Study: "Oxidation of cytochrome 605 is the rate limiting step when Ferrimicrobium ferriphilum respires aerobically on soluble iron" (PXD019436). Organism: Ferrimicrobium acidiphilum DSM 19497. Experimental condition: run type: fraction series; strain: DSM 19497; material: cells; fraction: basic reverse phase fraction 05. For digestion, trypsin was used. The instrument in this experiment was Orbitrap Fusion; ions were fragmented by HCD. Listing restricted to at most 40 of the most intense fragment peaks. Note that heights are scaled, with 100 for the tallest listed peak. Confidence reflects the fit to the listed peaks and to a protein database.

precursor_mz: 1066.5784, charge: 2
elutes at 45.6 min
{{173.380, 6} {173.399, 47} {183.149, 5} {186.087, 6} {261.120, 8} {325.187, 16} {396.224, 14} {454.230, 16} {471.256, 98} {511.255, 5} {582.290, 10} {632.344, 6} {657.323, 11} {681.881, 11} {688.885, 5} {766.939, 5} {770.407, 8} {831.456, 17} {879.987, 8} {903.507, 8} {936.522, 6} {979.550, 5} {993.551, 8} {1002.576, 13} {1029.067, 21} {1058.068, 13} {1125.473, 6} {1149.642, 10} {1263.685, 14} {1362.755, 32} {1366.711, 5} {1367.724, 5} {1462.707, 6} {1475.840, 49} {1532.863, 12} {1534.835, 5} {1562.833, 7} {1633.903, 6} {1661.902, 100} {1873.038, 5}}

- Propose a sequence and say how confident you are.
  VPVGSGVLGHVFNVIGEPLNAG, probability 99%

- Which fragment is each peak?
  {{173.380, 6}[?] {173.399, 47}[?] {183.149, 5}[?] {186.087, 6}[internal NA] {261.120, 8}[y3] {325.187, 16}[internal PLN] {396.224, 14}[internal PLNA] {454.230, 16}[y5-NH3] {471.256, 98}[y5] {511.255, 5}[?] {582.290, 10}[y6-H2O] {632.344, 6}[b13²⁺] {657.323, 11}[y7] {681.881, 11}[b14²⁺] {688.885, 5}[?] {766.939, 5}[b16²⁺] {770.407, 8}[y8] {831.456, 17}[b17²⁺] {879.987, 8}[b18²⁺] {903.507, 8}[b10] {936.522, 6}[b19²⁺] {979.550, 5}[?] {993.551, 8}[b20²⁺] {1002.576, 13}[b11] {1029.067, 21}[b21²⁺] {1058.068, 13}[precursor-NH3²⁺] {1125.473, 6}[?] {1149.642, 10}[b12] {1263.685, 14}[b13] {1362.755, 32}[b14] {1366.711, 5}[y13] {1367.724, 5}[y13+i] {1462.707, 6}[?] {1475.840, 49}[b15] {1532.863, 12}[b16] {1534.835, 5}[?] {1562.833, 7}[?] {1633.903, 6}[a17] {1661.902, 100}[b17] {1873.038, 5}[?]}

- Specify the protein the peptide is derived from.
  ATP synthase subunit beta (atpD1, A0A0D8FYN2), residues 97 to 118.

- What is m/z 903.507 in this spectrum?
  You are looking at b10 at m/z 903.507, which corresponds to the first 10 residues (VPVGSGVLGH), charge 1+.

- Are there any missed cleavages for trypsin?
  None present.